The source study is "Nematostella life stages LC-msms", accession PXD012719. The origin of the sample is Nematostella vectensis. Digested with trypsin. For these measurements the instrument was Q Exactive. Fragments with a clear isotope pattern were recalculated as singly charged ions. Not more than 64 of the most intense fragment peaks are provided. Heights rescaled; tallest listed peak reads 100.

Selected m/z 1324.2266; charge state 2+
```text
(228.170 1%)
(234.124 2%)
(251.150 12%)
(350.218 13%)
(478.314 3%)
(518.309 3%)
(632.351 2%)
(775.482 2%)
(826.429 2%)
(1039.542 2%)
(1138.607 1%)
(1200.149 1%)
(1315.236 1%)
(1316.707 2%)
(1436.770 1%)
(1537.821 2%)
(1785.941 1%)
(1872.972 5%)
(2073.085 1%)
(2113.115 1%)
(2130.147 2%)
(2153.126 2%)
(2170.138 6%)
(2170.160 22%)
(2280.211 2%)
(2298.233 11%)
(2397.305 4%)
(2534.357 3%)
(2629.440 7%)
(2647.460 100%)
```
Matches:
1) LHVKPSISTFTLGQVNVH[+57.0215]NPFVR (prob. 0.90)
Error: -0.3 ppm; Explained intensity: 83%; Bond coverage: 14 of 22; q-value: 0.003; Protein: Vitellogenin (NEMVEDRAFT_v1g205229, A7S177); Residues the ladder does not order: S6-I7, T9-F10, L12-Q14, N16-V17, P20-R23
Marked peaks: 251.15 b2, 350.22 b3, 478.31 b4, 518.31 y4, 632.35 y5, 775.48 b7, 826.43 y6, 1039.54 y8, 1138.61 y9, 1436.77 y12, 1537.82 y13, 1785.94 y15, 1872.97 y16, 2073.09 y18, 2113.12 b19-NH3, 2130.15 b19, 2153.13 y19-NH3, 2170.14 y19, 2280.21 y20-H2O, 2298.23 y20, 2397.31 y21, 2534.36 y22, 2647.46 parent